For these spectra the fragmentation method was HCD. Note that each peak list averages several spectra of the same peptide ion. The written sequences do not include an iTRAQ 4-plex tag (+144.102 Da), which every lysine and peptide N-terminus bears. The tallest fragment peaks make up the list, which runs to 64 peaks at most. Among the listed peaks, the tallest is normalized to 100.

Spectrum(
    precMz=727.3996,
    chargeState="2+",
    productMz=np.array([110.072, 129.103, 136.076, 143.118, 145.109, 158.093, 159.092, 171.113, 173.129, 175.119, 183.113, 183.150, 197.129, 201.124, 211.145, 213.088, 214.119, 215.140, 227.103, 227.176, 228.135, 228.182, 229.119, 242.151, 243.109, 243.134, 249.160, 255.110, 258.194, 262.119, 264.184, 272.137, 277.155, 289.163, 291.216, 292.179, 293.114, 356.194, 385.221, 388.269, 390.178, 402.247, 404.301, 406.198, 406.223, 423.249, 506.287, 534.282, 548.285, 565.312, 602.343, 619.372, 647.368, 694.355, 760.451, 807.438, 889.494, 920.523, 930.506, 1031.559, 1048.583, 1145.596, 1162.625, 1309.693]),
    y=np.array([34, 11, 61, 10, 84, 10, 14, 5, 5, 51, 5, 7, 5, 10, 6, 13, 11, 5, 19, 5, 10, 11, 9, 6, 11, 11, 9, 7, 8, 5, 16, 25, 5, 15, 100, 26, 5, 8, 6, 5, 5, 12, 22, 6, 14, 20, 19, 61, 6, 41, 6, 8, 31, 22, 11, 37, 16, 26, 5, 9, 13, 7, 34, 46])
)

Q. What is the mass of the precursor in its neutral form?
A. 1452.785 Da, where the mass equals 2 times (m/z − 1.00728).

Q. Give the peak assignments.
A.
* 175.119 = y1
* 289.163 = y2
* 402.247 = y3
* 565.312 = y4
* 694.355 = y5
* 807.438 = y6
* 920.523 = y7
* 1048.583 = y8
* 1162.625 = y9
* 292.179 = b1
* 406.223 = b2
* 534.282 = b3
* 647.368 = b4
* 760.451 = b5
* 889.494 = b6
* 158.093 = y1-NH3
* 272.137 = y2-NH3
* 385.221 = y3-NH3
* 548.285 = y4-NH3
* 1031.559 = y8-NH3
* 1145.596 = y9-NH3
* 264.184 = a1
* 506.287 = a3
* 619.372 = a4
* 215.140 = internal LE-CO
* 227.176 = internal LL
* 228.135 = internal IN
* 242.151 = internal QL
* 243.109 = internal NQ
* 243.134 = internal LE
* 249.160 = internal YI-CO
* 277.155 = internal YI
* 293.114 = internal EY
* 356.194 = internal NQL
* 406.198 = internal LEY
* 136.076 = Imm-Y
* 145.109 = cleaved tag

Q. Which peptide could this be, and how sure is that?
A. FNQLLEYINR
Chance of being right: 99%
Not ruled out: none

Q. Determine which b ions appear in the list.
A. b1, b2, b3, b4, b5 and b6.